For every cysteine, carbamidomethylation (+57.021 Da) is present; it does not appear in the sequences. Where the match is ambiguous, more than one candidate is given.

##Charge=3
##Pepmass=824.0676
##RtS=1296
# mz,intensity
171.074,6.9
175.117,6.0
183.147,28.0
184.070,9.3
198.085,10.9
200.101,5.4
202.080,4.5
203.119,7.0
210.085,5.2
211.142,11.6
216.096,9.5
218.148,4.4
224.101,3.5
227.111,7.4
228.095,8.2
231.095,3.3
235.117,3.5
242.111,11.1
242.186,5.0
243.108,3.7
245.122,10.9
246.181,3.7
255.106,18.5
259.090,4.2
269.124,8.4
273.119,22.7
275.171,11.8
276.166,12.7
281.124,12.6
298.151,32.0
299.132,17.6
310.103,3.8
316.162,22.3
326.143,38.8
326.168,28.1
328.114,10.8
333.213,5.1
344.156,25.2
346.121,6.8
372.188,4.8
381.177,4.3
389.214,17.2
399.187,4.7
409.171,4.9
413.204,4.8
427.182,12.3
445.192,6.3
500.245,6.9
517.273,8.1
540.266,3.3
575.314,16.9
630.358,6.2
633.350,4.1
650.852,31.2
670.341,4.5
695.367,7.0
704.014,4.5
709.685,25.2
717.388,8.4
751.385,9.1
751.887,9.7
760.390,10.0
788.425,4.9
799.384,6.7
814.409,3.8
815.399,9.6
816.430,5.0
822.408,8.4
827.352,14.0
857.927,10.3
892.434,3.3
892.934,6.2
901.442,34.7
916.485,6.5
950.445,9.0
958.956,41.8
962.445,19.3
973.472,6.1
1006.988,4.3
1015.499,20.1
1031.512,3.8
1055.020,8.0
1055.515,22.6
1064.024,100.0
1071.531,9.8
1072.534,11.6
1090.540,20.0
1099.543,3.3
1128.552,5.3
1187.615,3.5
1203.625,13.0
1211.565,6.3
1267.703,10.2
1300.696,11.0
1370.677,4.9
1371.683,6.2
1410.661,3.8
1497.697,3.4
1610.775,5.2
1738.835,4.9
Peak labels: y2 +AK = 218.148; y3 +G = 275.171; y4 +N = 389.214; y5 +Q = 517.273; y6 +L = 630.358; y7 +S = 717.388; y8 +A = 788.425; y9 +Q = 916.485; y10 +D = 1031.512; y11 +R = 1187.615; y12 +I = 1300.696; y12 2+ = 650.852; y15 2+ +NND = 822.408; y16 2+ +A = 857.927; y17 2+ +S = 901.442; y18 2+ +D = 958.956; y19 2+ +L = 1015.499; y20 2+ +P = 1064.024; y21 2+ +A = 1099.543; b3 +AGS = 216.096; b4 +G = 273.119; b5 +A = 344.156; y4-NH3 = 372.188; y5-NH3 = 500.245; y17-H2O 2+ = 892.434; y17-NH3 2+ = 892.934; y18-NH3 2+ = 950.445; y19-NH3 2+ = 1006.988; y20-H2O 2+ = 1055.020; y20-NH3 2+ = 1055.515; y21-H2O 2+ = 1090.540; b3-H2O = 198.085; b4-H2O = 255.106; b5-H2O = 326.143; a5 = 316.162; internal PL-CO = 183.147; internal GSG-H2O = 184.070; internal QA = 200.101; internal GSG = 202.080; internal PL = 211.142; internal QN = 243.108; internal PLD = 326.168; internal PLDS = 413.204
Putative peptide: AGSGAPLDSANNDIRDQASLQNGAK
ID confidence: 99%
Formula: C99H164N34O40
Monoisotopic mass: 2469.1844 Da
Precursor mass error: -1.4 ppm
Explained intensity: 58%
Cleavages seen: 19 of 24
Source protein: Ubiquinol--cytochrome c reductase, cytochrome C1 (VSAL_I2660, B6ELJ1)
Location: 19-43
Protein's organism: Aliivibrio salmonicida

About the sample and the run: The analysed material came from Aliivibrio salmonicida LFI1238. Sample conditions: strain: LFI1238; medium: minimal medium with 1% beta-chitin as sole carbon source; time: mid-exponential phase. The protein sample was treated with trypsin for digestion. The fragmentation method was HCD, and the measurements were made on Q Exactive.